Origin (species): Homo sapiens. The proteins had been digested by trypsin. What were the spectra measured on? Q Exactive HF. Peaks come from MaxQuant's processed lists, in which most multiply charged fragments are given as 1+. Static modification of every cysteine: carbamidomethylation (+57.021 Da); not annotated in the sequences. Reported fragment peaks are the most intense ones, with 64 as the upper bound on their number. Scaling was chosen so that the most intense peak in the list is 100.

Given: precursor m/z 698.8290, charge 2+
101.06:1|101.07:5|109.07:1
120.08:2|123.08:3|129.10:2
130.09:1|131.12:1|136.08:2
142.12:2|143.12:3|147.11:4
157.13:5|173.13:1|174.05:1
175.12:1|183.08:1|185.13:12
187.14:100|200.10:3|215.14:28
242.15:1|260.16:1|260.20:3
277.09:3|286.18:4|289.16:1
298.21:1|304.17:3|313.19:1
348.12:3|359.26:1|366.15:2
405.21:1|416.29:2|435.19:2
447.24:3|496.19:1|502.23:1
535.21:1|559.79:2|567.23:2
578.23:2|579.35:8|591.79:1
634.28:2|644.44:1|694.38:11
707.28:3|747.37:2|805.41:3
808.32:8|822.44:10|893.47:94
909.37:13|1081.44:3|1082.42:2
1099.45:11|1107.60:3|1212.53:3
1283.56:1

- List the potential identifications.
  IAIW[+3.9949]TTECENR [0.90]

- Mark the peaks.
  y1 (175.12), y2 (289.16), y4 (578.23), y5 (707.28), y6 (808.32), y7 (909.37), y8 (1099.45), y9 (1212.53), y10 (1283.56), b2 (185.13), b3 (298.21), y8-H2O (1081.44), y8-NH3 (1082.42), a2 (157.13)

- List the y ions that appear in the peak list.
  y1, y2, y4, y5, y6, y7, y8, y9 and y10.

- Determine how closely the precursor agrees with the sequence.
  By calculation the m/z is 698.8299, which means an error of -1.3 ppm.